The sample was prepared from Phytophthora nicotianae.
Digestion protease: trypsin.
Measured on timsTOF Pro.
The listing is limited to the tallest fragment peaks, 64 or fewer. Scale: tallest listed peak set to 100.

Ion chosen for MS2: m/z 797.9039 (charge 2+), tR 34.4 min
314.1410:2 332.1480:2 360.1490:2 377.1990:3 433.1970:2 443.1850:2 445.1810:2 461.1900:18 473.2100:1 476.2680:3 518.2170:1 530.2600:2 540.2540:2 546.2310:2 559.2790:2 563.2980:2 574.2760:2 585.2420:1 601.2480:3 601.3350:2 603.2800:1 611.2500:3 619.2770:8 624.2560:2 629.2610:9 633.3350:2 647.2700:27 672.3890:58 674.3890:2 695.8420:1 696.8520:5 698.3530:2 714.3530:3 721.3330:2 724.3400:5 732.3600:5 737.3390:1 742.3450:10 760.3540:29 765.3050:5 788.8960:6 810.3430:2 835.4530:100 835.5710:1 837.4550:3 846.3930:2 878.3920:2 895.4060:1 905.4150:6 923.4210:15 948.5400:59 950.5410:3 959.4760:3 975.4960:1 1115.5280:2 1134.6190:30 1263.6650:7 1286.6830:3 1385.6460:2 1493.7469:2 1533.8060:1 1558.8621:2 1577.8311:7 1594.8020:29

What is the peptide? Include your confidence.
TTEEWIYPVVMAR, near certain, 99%

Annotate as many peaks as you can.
{"y7": 835.45, "y8": 948.54, "y6": 672.39, "y9": 1134.62, "b6": 760.35, "p": 1594.80, "b5": 647.27, "b4": 461.19, "b7": 923.42, "b6-18": 742.35, "b5-18": 629.26, "a5": 619.28, "y10": 1263.67, "p-18^2": 788.90, "b7-18": 905.42, "y11^2": 696.85, "a6": 732.36, "y4": 476.27, "y3": 377.20, "y12": 1493.75, "b3": 332.15, "a4": 433.20}

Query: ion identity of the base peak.
That's y7 at m/z 835.4530, in other words the last 7 residues (YPVVMAR), charge 1+.

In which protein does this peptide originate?
Annexin (L916_18108, W2I5D1), residues 213 to 225; it is shared, with other genes numbering 5.

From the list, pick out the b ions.
b3, b4, b5, b6 and b7.

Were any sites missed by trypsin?
Missed cleavages: none.